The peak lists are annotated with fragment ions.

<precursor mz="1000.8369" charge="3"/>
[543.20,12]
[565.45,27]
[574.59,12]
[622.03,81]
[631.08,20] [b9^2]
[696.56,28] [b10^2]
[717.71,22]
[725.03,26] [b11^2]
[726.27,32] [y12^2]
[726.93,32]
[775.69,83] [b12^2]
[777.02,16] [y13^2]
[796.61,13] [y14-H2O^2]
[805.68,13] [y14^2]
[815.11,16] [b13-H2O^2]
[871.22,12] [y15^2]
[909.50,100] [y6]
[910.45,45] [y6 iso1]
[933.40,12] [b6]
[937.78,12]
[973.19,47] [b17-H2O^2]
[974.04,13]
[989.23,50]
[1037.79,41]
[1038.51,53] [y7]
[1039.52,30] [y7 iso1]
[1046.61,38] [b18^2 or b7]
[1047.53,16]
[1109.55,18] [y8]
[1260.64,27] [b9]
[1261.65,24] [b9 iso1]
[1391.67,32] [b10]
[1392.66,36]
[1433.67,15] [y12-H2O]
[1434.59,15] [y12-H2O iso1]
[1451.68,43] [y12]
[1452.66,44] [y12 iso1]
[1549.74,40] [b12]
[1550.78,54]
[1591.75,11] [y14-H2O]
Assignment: [TMT6plex]-TIDC[Carbamidomethyl]DVITLMGTPSGTAEPYDGTK[TMT6plex]
Confidence: 90%
Mods: a TMT 6/10/11-plex tag on the N-terminus, carbamidomethylation on C4 and a TMT 6/10/11-plex tag on K24
Calculated mass: 2999.4873 Da
Error: +0.5 ppm
Share of listed intensity explained: 68%
Backbone bonds with an ion: 8 of 23
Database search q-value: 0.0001
Taxon: Homo sapiens

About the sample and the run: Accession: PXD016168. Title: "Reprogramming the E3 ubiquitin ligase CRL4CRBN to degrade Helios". Sample source (organism): Homo sapiens. The sample: run type: fraction series; strain: Jurkat; material: cells; health: T-cell acute lymphoblastic leukemia cell line; time: 4 hours; tmt channels: vehicle (DMSO) x3, ALV1 1 µM, ALV2 1 µM; fraction: 6. Digested with trypsin. Instrument: Orbitrap Fusion Lumos (fragmentation by CID). The fragment scans are low resolution (about ±0.5 m/z).